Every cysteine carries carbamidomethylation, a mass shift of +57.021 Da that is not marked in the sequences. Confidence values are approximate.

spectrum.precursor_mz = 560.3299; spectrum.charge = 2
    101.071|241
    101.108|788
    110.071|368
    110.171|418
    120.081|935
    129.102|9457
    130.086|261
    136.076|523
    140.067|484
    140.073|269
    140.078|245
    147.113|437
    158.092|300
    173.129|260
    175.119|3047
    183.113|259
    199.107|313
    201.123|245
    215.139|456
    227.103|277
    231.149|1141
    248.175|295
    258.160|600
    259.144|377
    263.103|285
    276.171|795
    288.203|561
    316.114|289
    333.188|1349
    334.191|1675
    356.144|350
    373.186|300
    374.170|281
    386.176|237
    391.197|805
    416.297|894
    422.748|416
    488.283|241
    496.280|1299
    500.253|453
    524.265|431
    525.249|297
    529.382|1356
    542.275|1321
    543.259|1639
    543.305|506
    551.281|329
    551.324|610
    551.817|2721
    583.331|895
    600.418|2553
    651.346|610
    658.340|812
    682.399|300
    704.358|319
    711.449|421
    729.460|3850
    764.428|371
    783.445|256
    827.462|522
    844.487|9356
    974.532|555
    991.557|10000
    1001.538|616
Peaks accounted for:
ion	m/z
y1 +R	175.12
y2 +L	288.20
y3 +K	416.30
y4 +L	529.38
y5 +A	600.42
y6 +E	729.46
y7 +D	844.49
y7²⁺	422.75
y8 +F	991.56
y8²⁺	496.28
b2 +KF	276.17
b3 +D	391.20
b6 +EAL	704.36
y1-NH3	158.09
y6-H2O	711.45
y7-NH3	827.46
y8-NH3	974.53
b2-H2O	258.16
b2-NH3	259.14
b3-H2O	373.19
b3-NH3	374.17
a1	101.11
a2	248.18
p-H2O²⁺	551.32
p-NH3²⁺	551.82
internal FD	263.10
internal DEA	316.11
imm F	120.08
Best hit: KFDEALKLR
Match confidence: almost certain
Formula: C51H86N14O14
Precursor error: +0.4 ppm
Share of listed intensity explained: 61%
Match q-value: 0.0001
Taxon: Homo sapiens
Observed mass: 1118.645 Da
Stretches of unproven order: none

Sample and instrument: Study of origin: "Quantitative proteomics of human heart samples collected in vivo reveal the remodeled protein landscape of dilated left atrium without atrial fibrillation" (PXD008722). The sample comes from Homo sapiens. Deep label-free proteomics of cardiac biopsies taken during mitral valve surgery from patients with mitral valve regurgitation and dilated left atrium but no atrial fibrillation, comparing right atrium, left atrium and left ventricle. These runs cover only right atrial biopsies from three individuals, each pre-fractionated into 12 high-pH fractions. Conditions of this sample: material: right atrium biopsy; clinical group: mitral valve regurgitation; fraction: 8. enzyme=trypsin. Acquisition: HCD on Q Exactive.